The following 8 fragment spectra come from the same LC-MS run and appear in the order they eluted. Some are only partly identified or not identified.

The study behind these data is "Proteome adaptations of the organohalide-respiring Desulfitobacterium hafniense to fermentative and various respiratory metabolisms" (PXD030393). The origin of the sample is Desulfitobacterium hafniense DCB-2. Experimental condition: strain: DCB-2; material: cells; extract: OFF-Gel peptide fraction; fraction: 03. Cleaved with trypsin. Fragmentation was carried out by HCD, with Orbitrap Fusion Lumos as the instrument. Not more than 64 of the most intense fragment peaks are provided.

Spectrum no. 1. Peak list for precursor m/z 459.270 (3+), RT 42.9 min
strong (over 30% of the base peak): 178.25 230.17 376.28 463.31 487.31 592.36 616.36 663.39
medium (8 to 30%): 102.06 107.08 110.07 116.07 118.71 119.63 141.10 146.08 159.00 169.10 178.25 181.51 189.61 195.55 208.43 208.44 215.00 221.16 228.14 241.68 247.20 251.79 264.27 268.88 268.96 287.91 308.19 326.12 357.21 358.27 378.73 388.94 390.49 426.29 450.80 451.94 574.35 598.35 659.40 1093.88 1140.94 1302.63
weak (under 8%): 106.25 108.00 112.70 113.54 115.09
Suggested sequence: K[TMT6plex]EEPAESK[TMT6plex] - 90%; else [TMT6plex]-KEEPAESK[TMT6plex] - 5%
The site of the modification is ambiguous.
Molecular formula: C54[13C]8H104N12[15N]2O20
Calculated monoisotopic mass: 1374.7760 Da
Matched intensity: 47%
Species: Desulfitobacterium hafniense
Precursor neutral mass: 1374.788 Da
Fragment assignments, assuming the first:
* 102.06 = imm E
* 230.17 = cleaved tag
* 357.21 = b4++
* 358.27 = y1-H2O
* 376.28 = y1
* 463.31 = y2
* 487.31 = b2
* 574.35 = y3-H2O
* 592.36 = y3
* 598.35 = b3-H2O
* 616.36 = b3
* 663.39 = y4

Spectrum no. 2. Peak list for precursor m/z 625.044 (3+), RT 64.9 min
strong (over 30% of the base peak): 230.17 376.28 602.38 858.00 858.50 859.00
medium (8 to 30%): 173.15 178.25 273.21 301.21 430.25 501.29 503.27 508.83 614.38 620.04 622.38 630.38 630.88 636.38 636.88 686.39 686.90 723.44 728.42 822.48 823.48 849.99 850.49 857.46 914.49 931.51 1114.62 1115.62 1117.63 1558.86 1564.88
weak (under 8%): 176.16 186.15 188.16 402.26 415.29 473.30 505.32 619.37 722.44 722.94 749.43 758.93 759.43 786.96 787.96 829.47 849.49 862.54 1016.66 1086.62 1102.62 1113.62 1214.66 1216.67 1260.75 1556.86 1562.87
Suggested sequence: [TMT6plex]-AQ[Deamidated]ALNEGK[TMT6plex]PEK[TMT6plex] - 99%
Molecular formula: C74[13C]12H144N17[15N]3O25
Calculated monoisotopic mass: 1872.0925 Da
Matched intensity: 49%
Species: Desulfitobacterium hafniense
Precursor neutral mass: 1872.110 Da
Fragment assignments:
* 230.17 = cleaved tag
* 273.21 = a1
* 301.21 = b1
* 376.28 = y1
* 402.26 = a2
* 430.25 = b2
* 473.30 = a3
* 501.29 = b3
* 505.32 = y2
* 508.83 = y5++
* 602.38 = y3
* 614.38 = b4
* 619.37 = parent-NH3+++
* 630.38 = y7++
* 630.88 = y7++ 13C
* 636.38 = b8++
* 636.88 = b8++ 13C
* 722.44 = y9++
* 722.94 = y9++ 13C
* 723.44 = y9++ 13C2
* 728.42 = b5
* 749.43 = b10++
* 786.96 = y10++
* 829.47 = a6
* 857.46 = b6
* 914.49 = b7
* 1016.66 = y5

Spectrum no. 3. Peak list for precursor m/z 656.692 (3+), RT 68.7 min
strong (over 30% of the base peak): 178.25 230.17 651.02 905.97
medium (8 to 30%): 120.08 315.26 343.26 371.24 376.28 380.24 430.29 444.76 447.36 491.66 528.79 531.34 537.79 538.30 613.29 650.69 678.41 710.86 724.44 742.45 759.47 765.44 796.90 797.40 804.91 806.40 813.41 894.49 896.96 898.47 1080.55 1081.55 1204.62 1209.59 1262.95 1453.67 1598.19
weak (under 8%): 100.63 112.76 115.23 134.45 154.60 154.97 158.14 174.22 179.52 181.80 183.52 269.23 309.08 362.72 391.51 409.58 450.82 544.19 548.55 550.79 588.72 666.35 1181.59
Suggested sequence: [TMT6plex]-ISTFSEGEEP[Oxidation]NRK[TMT6plex] - 70%
Precursor neutral mass: 1967.054 Da
Fragment assignments:
* 120.08 = imm F
* 230.17 = cleaved tag
* 315.26 = a1
* 343.26 = b1
* 376.28 = y1
* 380.24 = y4++
* 430.29 = b2
* 444.76 = y5++
* 528.79 = y7-H2O++
* 531.34 = b3
* 537.79 = y7++
* 650.69 = parent-H2O+++
* 651.02 = parent-NH3+++
* 678.41 = b4
* 742.45 = y4-NH3
* 759.47 = y4
* 765.44 = b5
* 796.90 = b12++
* 797.40 = b12++ 13C
* 813.41 = y12++
* 894.49 = b6
* 1080.55 = b8
* 1181.59 = a9
* 1209.59 = b9

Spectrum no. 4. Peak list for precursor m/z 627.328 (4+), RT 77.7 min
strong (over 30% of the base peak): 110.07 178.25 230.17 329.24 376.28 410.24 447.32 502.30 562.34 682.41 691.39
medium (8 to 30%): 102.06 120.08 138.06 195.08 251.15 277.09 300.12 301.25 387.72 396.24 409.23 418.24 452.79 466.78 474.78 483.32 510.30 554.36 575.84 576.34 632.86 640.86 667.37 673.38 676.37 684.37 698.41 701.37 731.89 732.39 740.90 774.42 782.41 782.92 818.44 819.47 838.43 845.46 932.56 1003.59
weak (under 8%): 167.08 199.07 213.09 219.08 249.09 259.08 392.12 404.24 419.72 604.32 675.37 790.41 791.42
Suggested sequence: not identified
Precursor neutral mass: 2505.283 Da

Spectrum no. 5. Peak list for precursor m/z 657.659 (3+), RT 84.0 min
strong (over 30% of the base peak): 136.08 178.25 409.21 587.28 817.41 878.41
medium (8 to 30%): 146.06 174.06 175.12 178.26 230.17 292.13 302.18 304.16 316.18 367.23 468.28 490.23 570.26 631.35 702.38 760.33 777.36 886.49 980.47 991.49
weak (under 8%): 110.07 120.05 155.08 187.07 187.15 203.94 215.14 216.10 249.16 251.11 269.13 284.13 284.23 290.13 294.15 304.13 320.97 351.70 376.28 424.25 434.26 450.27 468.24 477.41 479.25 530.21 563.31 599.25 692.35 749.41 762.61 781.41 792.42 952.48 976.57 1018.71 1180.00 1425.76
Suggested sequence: [TMT6plex]-HTYADYLTW[Trp->Kynurenin]PGEER - 90%
Molecular formula: C86[13C]4H128N21[15N]O28
Calculated monoisotopic mass: 1969.9373 Da
Matched intensity: 72%
Species: Desulfitobacterium hafniense
Precursor neutral mass: 1969.955 Da
Fragment assignments:
* 110.07 = imm H
* 136.08 = imm Y
* 155.08 = int(PG)
* 175.12 = y1
* 187.07 = int(AD)
* 187.15 = int(LT-CO)
* 215.14 = int(LT)
* 230.17 = cleaved tag
* 284.13 = int(PGE)
* 292.13 = int(TW[Trp->Kynurenin])
* 294.15 = y5++
* 304.16 = y2
* 316.18 = b3++
* 351.70 = b4++
* 367.23 = b1
* 409.21 = b5++
* 450.27 = b2-H2O
* 468.28 = b2
* 490.23 = y4
* 570.26 = y5-NH3
* 587.28 = y5
* 631.35 = b3
* 702.38 = b4
* 760.33 = y6-NH3
* 777.36 = y6
* 817.41 = b5
* 878.41 = y7
* 952.48 = a6
* 980.47 = b6
* 991.49 = y8

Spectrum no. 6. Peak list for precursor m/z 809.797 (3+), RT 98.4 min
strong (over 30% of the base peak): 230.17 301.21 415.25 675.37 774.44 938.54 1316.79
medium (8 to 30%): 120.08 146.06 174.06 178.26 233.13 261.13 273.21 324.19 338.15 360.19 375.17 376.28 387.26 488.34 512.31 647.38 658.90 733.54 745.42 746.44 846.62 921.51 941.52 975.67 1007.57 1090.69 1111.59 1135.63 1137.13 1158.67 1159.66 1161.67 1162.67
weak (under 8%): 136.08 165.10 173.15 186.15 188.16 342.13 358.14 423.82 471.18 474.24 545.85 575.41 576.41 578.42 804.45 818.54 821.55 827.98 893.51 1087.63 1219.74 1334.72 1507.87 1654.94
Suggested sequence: [TMT6plex]-ANPYVFW[Trp->Kynurenin]PEDEIK[TMT6plex]K[TMT6plex] - 90%
Molecular formula: C106[13C]12H178N21[15N]3O30
Calculated monoisotopic mass: 2426.3454 Da
Matched intensity: 76%
Species: Desulfitobacterium hafniense
Precursor neutral mass: 2426.369 Da
Fragment assignments:
* 120.08 = imm F
* 136.08 = imm Y
* 230.17 = cleaved tag
* 233.13 = int(PY-CO)
* 261.13 = int(PY)
* 273.21 = a1
* 301.21 = b1
* 338.15 = int(FW[Trp->Kynurenin])
* 342.13 = int(PED)
* 360.19 = int(PYV)
* 375.17 = int(NPY)
* 376.28 = y1
* 387.26 = a2
* 415.25 = b2
* 423.82 = y3++
* 471.18 = int(PEDE)
* 474.24 = int(NPYV)
* 488.34 = y4++
* 512.31 = b3
* 545.85 = y5++
* 647.38 = a4
* 658.90 = y7++
* 675.37 = b4
* 733.54 = y2
* 745.42 = y8-NH3++
* 746.44 = a5
* 774.44 = b5
* 846.62 = y3
* 893.51 = a6
* 921.51 = b6
* 941.52 = int(PEDEIK[TMT6plex])
* 975.67 = y4
* 1090.69 = y5
* 1111.59 = b7
* 1219.74 = y6
* 1316.79 = y7

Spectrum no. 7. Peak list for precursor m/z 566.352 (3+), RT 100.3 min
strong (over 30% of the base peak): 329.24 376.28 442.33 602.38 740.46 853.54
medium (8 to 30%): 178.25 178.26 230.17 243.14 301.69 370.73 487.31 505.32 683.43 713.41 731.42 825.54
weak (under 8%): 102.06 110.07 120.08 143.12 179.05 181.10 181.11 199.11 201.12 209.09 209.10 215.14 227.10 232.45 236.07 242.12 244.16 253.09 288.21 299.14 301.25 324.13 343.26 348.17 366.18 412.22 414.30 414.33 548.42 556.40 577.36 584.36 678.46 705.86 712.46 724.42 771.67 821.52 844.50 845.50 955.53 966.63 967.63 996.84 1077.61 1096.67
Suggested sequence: [TMT6plex]-VIP[Oxidation]QGLLEPEK[TMT6plex] - 75%
Precursor neutral mass: 1696.034 Da
Fragment assignments:
* 102.06 = imm E
* 199.11 = int(EP-CO)
* 209.09 = int(EP-H2O)
* 215.14 = int(LE-CO)
* 227.10 = int(EP)
* 230.17 = cleaved tag
* 242.12 = int(P[Oxidation]Q)
* 243.14 = int(LE)
* 244.16 = y2-H2O++
* 299.14 = int(P[Oxidation]QG)
* 301.25 = a1
* 301.69 = y3++
* 329.24 = b1
* 376.28 = y1
* 412.22 = int(IP[Oxidation]QG)
* 414.33 = a2
* 442.33 = b2
* 487.31 = y2-H2O
* 505.32 = y2
* 584.36 = y3-H2O
* 602.38 = y3
* 683.43 = b4
* 712.46 = a5
* 713.41 = y4-H2O
* 731.42 = y4
* 740.46 = b5
* 825.54 = a6
* 844.50 = y5
* 845.50 = y5 13C
* 853.54 = b6
* 966.63 = b7

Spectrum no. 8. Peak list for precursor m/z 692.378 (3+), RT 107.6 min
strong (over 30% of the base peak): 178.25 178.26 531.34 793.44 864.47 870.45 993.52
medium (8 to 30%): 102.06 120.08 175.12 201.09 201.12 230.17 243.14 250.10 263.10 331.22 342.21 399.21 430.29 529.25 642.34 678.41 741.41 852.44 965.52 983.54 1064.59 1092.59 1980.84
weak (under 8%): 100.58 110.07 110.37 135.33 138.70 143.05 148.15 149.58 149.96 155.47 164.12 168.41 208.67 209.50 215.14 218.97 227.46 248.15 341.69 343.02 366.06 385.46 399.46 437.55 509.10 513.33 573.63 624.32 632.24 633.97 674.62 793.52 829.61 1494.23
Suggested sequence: [TMT6plex]-TVTFDAEVLEVINH[Oxidation]SR - 45%
Precursor neutral mass: 2074.112 Da
Fragment assignments:
* 102.06 = imm E
* 110.07 = imm H
* 120.08 = imm F
* 175.12 = y1
* 201.09 = int(AE)
* 201.12 = int(VT)
* 215.14 = int(LE-CO)
* 230.17 = cleaved tag
* 243.14 = int(LE)
* 263.10 = int(FD)
* 331.22 = b1
* 342.21 = int(EVL)
* 430.29 = b2
* 513.33 = b3-H2O
* 529.25 = y4
* 531.34 = b3
* 624.32 = y5-H2O
* 642.34 = y5
* 678.41 = b4
* 741.41 = y6
* 793.44 = b5
* 852.44 = y7-H2O
* 864.47 = b6
* 870.45 = y7
* 965.52 = y8-H2O
* 983.54 = y8
* 993.52 = b7
* 1064.59 = y9-H2O
* 1092.59 = b8